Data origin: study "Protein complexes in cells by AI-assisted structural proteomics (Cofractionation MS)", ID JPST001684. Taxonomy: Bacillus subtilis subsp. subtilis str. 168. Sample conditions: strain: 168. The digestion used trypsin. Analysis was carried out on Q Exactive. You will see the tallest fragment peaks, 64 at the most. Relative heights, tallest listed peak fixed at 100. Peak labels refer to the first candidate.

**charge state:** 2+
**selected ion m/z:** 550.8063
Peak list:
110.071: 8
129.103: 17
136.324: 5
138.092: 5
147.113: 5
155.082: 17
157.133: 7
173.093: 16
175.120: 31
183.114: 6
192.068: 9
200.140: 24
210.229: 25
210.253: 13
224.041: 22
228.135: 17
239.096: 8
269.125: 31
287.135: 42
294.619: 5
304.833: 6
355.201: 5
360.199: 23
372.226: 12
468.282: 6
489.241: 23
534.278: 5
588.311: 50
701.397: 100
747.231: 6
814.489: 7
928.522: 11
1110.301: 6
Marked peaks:
* 175.12 = y1
* 360.20 = y3
* 489.24 = y4
* 588.31 = y5
* 701.40 = y6
* 928.52 = y8
* 173.09 = b2
* 287.14 = b3
* 155.08 = b2-H2O
* 269.13 = b3-H2O
* 200.14 = int(NI-CO)
* 228.14 = int(NI)
Sequence: ATNILVEGQR 0.99
Mods: none
Molecular formula: C46H81N15O16
Calculated mass: 1099.5986 Da
Error: -0.5 ppm
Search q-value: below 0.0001
Protein match: Uncharacterized metallophosphoesterase-like protein YydB (yydB, Q45600)
Position in protein: 117-126
Protein's organism: Bacillus subtilis